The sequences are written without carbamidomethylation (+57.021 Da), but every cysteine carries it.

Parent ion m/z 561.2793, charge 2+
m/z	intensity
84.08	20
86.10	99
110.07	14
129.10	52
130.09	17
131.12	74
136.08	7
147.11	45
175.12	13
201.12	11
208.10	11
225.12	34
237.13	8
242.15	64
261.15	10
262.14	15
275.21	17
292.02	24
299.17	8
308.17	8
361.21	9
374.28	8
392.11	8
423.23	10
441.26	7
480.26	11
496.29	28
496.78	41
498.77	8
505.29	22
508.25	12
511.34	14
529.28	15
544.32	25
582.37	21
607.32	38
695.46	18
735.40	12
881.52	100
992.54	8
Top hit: M[+15.9949]EDIKEVNK (near certain)
Modifications: oxidation on M1
Formula: C46H80N12O18S
Precursor error: +0.6 ppm
Bonds covered: 4 of 8
Protein match: RUN and FYVE domain-containing protein 1 (Rufy1, Q8BIJ7)
Residues: 628-636
Measured neutral mass: 1120.544 Da
Annotated peaks:
84.08	20	immonium K-NH3
86.10	99	immonium L/I
110.07	14	?
129.10	52	y1-H2O
130.09	17	y1-NH3
131.12	74	?
136.08	7	?
147.11	45	y1
175.12	13	?
201.12	11	?
208.10	11	?
225.12	34	?
237.13	8	?
242.15	64	?
261.15	10	y2
262.14	15	?
275.21	17	?
292.02	24	?
299.17	8	?
308.17	8	?
361.21	9	?
374.28	8	?
392.11	8	b3
423.23	10	y7 2+
441.26	7	?
480.26	11	?
496.29	28	?
496.78	41	?
498.77	8	?
505.29	22	?
508.25	12	?
511.34	14	?
529.28	15	parent-CH4SO 2+
544.32	25	?
582.37	21	?
607.32	38	?
695.46	18	?
735.40	12	?
881.52	100	?
992.54	8	?
Looks chimeric with: LQGEIAHVKK/2 at m/z 561.83, with b2 (242.15); y2 (275.21); b3 (299.17); y3 (374.28); y4 (511.34); y5 (582.37); y6 (695.46); y8 (881.52)

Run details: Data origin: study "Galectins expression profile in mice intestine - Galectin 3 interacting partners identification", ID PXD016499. The sample originates from Mus musculus. Sample conditions: strain: C57BL/6; material: jejunum enterocytes. Protein digestion was performed with trypsin. Ions fragmented via HCD.